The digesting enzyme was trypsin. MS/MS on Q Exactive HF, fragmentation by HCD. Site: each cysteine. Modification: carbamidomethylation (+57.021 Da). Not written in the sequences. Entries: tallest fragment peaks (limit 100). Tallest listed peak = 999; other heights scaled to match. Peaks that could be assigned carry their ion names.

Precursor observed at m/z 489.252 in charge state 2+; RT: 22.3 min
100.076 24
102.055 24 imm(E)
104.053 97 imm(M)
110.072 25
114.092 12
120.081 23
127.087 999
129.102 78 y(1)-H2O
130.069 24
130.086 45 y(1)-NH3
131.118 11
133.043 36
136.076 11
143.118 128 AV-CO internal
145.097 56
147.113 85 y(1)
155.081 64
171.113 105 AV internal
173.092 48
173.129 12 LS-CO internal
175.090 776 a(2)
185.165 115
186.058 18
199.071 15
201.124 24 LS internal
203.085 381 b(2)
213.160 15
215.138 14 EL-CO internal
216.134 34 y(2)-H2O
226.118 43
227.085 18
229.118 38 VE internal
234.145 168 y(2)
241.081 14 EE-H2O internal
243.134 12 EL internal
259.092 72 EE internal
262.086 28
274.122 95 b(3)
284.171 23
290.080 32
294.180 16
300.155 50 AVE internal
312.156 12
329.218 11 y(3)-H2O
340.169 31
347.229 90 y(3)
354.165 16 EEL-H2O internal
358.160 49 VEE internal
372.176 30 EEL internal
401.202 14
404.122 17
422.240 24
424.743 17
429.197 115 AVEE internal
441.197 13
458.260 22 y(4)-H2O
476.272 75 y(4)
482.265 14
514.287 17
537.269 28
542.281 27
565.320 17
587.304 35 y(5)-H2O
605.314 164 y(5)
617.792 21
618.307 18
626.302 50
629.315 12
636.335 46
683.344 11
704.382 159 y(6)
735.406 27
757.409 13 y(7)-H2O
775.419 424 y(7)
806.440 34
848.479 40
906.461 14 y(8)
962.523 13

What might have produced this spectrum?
{"AMAVEELSK": "99%"}

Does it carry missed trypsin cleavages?
None were missed.